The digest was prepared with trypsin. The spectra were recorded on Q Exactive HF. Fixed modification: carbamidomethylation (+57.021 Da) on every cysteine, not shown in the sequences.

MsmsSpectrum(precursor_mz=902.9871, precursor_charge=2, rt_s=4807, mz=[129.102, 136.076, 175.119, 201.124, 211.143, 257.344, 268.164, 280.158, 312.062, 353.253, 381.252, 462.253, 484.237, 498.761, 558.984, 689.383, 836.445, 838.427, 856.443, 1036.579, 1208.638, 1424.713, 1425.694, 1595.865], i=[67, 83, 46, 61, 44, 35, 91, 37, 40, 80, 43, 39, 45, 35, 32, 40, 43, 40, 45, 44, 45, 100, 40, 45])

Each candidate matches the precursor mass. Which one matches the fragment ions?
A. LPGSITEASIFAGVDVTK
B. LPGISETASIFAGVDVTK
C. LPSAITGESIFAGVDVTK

Candidate B. Number of matched b and y ions: 7 for A, 10 for B and 6 for C.

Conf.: very strong, 99%
Interpreted peaks:
462.25,y4
689.38,y7
836.45,y8
1036.58,y10
1208.64,y12
1424.71,y14
211.14,b2
268.16,b3
381.25,b4
856.44,b9
129.10,y1-H2O
838.43,b9-H2O
353.25,a4
201.12,internal IS
484.24,internal PGISE